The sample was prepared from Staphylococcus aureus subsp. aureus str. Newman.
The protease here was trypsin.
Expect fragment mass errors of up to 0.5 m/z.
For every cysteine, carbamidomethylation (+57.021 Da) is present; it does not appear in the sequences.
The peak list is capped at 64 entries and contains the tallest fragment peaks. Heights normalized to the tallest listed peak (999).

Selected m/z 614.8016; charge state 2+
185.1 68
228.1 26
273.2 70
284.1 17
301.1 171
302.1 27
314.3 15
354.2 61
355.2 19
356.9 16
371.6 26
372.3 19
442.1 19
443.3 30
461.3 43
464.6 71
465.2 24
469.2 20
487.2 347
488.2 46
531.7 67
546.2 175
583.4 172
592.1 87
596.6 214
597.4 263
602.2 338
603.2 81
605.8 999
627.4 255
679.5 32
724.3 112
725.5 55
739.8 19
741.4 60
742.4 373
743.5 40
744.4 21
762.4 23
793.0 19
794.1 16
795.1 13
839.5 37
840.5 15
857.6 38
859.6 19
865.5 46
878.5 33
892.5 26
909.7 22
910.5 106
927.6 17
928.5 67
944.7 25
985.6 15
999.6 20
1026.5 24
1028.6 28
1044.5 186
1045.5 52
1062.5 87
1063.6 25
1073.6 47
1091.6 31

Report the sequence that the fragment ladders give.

Since the precursor at m/z 614.8016 has charge 2+, its neutral mass is 1227.589 Da.

y ladder, starting at 19.018 for water plus a proton, read from the C-terminus:
y? 185.1: +166.1 = residues not identified by this step
y? 627.4: +442.3 = residues not identified by this step
y? 742.4: +115.0 = D
y? 857.6: +115.2 = D
y? 928.5: +70.9 = A
y? 1091.6: +163.1 = Y
The gap from the last y ion to the whole peptide (MH+) is 137.0, which corresponds to H

The b series is read from the N-terminus and starts from a proton (1.007):
b2 301.1: +300.1 = possibly H + Y, or N + W
b? 487.2: +186.1 = possibly W, or A + D, or E + G, or S + V
b? 602.2: +115.0 = D
b? 878.5: +276.3 = possibly E + F, or E + M(+15.99), or L/I + Y
b? 1044.5: +166.0 = residues not identified by this step
Between the last b ion and the whole peptide (MH+ - H2O): 166.1 = residues not identified by this step

Sequence with mass gaps: HYADD{276.3}{166.0}{166.1}.

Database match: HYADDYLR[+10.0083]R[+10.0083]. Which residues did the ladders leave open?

276.3: YL, 276.147 by calculation
166.0: R[+10.0083], 166.109 by calculation
166.1: R[+10.0083], 166.109 by calculation
The whole peptide comes to 1227.590 Da, against 1227.589 measured.

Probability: 99%
Fragment ions: y1 at 185.1, a2 at 273.2, b2 at 301.1, b3-18 at 354.2, b3-18 M+1 at 355.2, b4-18 at 469.2, b4 at 487.2, b4 M+1 at 488.2, y8^2 at 546.2, b5 at 602.2, b5 M+1 at 603.2, precursor-18^2 at 605.8, y4 at 627.4, y5-18 at 724.3, y5 at 742.4, y5 M+1 at 743.5, y6-18 at 839.5, y6 at 857.6, b7 at 878.5, y7-18 at 910.5, y7 at 928.5, b8-18 at 1026.5, b8 at 1044.5, b8 M+1 at 1045.5, y8-18 at 1073.6, y8 at 1091.6